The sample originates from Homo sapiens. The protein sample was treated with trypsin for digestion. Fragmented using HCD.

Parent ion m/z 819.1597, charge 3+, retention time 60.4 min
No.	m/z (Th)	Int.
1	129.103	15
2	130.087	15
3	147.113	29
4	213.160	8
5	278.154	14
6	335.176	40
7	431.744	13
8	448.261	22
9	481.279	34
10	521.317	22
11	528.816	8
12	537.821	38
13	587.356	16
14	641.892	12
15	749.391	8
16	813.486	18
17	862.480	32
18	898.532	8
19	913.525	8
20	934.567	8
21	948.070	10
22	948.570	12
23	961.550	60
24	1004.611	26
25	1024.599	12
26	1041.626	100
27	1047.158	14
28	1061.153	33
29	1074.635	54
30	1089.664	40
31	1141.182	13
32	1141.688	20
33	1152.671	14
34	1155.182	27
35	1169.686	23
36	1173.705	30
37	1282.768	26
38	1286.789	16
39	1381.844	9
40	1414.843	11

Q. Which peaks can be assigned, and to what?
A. 147.113 (y1 +K) | 278.154 (y2 +M) | 335.176 (y3 +G) | 448.261 (y4 +L) | 1041.626 (y9) | 521.317 (y9^2) | 1169.686 (y10 +Q) | 1282.768 (y11 +L) | 641.892 (y11^2) | 1381.844 (y12 +V) | 749.391 (b7) | 862.480 (b8 +L) | 431.744 (b8^2) | 961.550 (b9 +V) | 481.279 (b9^2) | 1074.635 (b10 +L) | 537.821 (b10^2) | 1173.705 (b11 +V) | 587.356 (b11^2) | 1286.789 (b12 +L) | 1414.843 (b13 +Q) | 898.532 (b16^2 +PQR) | 948.070 (b17^2 +V) | 1004.611 (b18^2 +L) | 1061.153 (b19^2 +L) | 1089.664 (b20^2 +G) | 1155.182 (b21^2 +M) | 129.103 (y1-H2O) | 130.087 (y1-NH3) | 1024.599 (y9-NH3) | 528.816 (b10-H2O^2) | 813.486 (parent-NH3^3) | 213.160 (internal LV) | 948.570 (b17^2 isotope)

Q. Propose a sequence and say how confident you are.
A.
1) GASRLYTLVLVLQPQRVLLGMK, probability 0.99

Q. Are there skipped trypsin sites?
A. Missed sites: 2, after R4 and R16.

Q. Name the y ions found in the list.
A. y1, y2, y3, y4, y9, y10, y11 and y12.